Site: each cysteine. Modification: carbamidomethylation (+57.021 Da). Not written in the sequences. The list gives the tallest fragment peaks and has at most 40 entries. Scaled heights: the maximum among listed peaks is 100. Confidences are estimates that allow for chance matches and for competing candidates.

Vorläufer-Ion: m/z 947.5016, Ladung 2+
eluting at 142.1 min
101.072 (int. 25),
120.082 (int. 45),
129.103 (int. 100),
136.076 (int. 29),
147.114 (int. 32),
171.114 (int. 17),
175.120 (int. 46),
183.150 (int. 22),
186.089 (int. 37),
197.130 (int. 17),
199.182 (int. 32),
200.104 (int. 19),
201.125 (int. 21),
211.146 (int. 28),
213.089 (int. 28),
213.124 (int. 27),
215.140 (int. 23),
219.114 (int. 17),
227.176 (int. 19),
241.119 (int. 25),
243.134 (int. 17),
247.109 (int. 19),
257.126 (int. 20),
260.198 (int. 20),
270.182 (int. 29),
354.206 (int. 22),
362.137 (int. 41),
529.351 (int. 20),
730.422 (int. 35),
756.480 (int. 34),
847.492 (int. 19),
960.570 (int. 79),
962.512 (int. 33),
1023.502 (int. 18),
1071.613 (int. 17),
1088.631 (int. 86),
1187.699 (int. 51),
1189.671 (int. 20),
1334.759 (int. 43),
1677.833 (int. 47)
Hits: {"SSEGAQFVQGFGGIGAILR": 0.90}
PTMs: none | Formula: C84H132N24O26 | Precursor mass error: +7.5 ppm | Intensity explained: 35% | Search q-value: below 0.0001 | Protein match: Translation termination factor eRF1 (ERF1, Q59ZH8) | Location: 392-410 | Taxon: Candida albicans | Residues the ladder does not order: S1-Q6, G10-F11, G12-I14, G15-L18
Fragment matches: 101.072 imm. Q; 120.082 imm. F; 175.120 y1; 257.126 internal GAQ; 529.351 y5; 756.480 y8; 960.570 y10; 1088.631 y11; 1187.699 y12; 1334.759 y13

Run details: The sample originates from Candida albicans. Proteolytic enzyme: trypsin. Fragmentation was carried out by HCD, with LTQ Orbitrap Elite as the instrument.